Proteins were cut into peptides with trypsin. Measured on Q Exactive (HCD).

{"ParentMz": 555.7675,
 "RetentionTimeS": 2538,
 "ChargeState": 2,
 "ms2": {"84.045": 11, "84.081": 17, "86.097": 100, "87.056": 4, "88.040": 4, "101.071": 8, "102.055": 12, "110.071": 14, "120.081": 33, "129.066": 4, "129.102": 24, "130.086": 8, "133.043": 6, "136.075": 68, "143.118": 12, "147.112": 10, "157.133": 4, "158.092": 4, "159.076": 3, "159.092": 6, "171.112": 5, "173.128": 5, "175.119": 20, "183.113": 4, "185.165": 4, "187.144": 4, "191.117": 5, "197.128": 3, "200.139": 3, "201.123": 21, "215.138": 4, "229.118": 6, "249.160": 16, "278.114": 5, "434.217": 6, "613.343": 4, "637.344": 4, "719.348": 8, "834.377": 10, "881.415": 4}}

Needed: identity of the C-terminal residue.
R, that is, arginine.

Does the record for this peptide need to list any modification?
Yes. Modification(s): carbamidomethylation on C8.

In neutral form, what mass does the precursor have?
1109.520 Da [(m/z − 1.00728) × 2].

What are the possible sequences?
YLDGLDVC(cam)R
Est. probability: 98%

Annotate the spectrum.
175.119 y1 | 434.217 y3 | 719.348 y6 | 834.377 y7 | 158.092 y1-NH3 | 249.160 a2 | 143.118 internal GL-CO | 171.112 internal GL | 201.123 internal LD-CO | 229.118 internal LD | 86.097 immonium L/I | 88.040 immonium D | 133.043 immonium C(cam) | 136.075 immonium Y

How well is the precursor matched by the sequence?
The calculated m/z comes out at 555.7660, for an error of +2.6 ppm.

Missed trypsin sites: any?
No site was missed.

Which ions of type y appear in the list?
y1, y3, y6 and y7.

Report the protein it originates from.
Vitamin K-dependent gamma-carboxylase (GGCX, P38435), residues 92 to 100.